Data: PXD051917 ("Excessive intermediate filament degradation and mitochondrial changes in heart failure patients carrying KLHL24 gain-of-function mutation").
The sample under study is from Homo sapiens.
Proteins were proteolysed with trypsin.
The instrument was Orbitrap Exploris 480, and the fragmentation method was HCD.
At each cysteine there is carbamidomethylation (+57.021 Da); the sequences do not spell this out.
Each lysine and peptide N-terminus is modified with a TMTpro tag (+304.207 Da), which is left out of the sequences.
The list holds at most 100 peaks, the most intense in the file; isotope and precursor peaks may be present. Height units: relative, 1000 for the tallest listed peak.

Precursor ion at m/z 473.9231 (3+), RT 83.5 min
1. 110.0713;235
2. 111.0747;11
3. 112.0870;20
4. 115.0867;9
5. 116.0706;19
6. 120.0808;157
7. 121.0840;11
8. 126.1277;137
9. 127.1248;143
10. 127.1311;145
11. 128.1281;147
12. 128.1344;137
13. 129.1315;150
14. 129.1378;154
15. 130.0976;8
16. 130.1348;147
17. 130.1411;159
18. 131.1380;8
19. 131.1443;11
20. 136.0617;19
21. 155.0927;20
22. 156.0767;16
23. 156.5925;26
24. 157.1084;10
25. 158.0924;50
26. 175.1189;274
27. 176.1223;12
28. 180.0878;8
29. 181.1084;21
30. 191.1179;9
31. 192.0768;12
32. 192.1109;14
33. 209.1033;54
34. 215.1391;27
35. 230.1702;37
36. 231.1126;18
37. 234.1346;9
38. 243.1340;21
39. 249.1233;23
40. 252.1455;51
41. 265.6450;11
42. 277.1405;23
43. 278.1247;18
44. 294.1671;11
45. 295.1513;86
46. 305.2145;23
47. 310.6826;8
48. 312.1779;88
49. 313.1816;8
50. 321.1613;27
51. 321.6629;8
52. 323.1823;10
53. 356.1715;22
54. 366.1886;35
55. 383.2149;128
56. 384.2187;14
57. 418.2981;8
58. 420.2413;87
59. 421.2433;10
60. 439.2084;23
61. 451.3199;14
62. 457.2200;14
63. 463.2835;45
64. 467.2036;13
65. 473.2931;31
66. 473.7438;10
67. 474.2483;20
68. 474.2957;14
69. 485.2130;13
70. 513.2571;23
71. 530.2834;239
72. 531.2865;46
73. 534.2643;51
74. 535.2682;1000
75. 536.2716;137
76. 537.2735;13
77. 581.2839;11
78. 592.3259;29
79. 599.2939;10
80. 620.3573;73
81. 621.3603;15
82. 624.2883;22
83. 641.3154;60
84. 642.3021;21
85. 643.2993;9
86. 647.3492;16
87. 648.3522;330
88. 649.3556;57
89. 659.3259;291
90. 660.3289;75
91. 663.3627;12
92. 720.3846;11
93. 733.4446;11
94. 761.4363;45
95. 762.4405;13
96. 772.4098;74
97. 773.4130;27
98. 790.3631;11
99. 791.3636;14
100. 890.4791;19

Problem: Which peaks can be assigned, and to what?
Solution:
- y(1) +R, 175.1189
- y(2) +H, 312.1779
- y(2)++, 156.5925
- y(3) +A, 383.2149
- y(3)++, 192.1109
- y(4) +F, 530.2834
- y(4)++, 265.6450
- y(5) +E, 659.3259
- y(6) +I, 772.4098
- b(1) +D, 420.2413
- b(2) +D, 535.2682
- b(3) +I, 648.3522
- b(4) +I, 761.4363
- b(5) +E, 890.4791
- y(1)-H2O, 157.1084
- y(1)-NH3, 158.0924
- y(2)-H2O, 294.1671
- y(2)-NH3, 295.1513
- y(3)-NH3, 366.1886
- y(4)-NH3, 513.2571
- y(5)-H2O, 641.3154
- y(5)-NH3, 642.3021
- y(5)-H2O++, 321.1613
- a(3), 620.3573
- a(4), 733.4446
- int. AH-CO, 181.1084
- int. AH, 209.1033
- int. IE-CO, 215.1391
- int. IE, 243.1340
- int. FAH, 356.1715
- int. EFAH, 485.2130
- immonium H, 110.0713
- immonium R-NH3, 112.0870
- immonium F, 120.0808
- tag ion, 305.2145
- reporter ion, 126.1277
- reporter ion, 127.1248
- reporter ion, 127.1311
- reporter ion, 128.1281
- reporter ion, 128.1344
- reporter ion, 129.1315
- reporter ion, 129.1378
- reporter ion, 130.1348
- reporter ion, 130.1411
- reporter ion, 131.1380
- reporter ion, 131.1443
- immonium H iso1, 111.0747
- immonium F iso1, 121.0840
- y(1) iso1, 176.1223
- y(2) iso1, 313.1816
- y(5)-H2O++ iso1, 321.6629
- y(3) iso1, 384.2187
- b(1) iso1, 421.2433
- y(4) iso1, 531.2865
- b(2) iso1, 536.2716
- b(2) iso2, 537.2735
- a(3) iso1, 621.3603
- b(3) iso1, 649.3556
- y(5) iso1, 660.3289
- b(4) iso1, 762.4405
- y(6) iso1, 773.4130

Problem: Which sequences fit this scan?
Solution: DDIIEFAHR, probability 99%

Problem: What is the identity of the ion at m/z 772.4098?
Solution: That's y(6) at m/z 772.4098, in other words the last 6 residues (IEFAHR), charge 1+.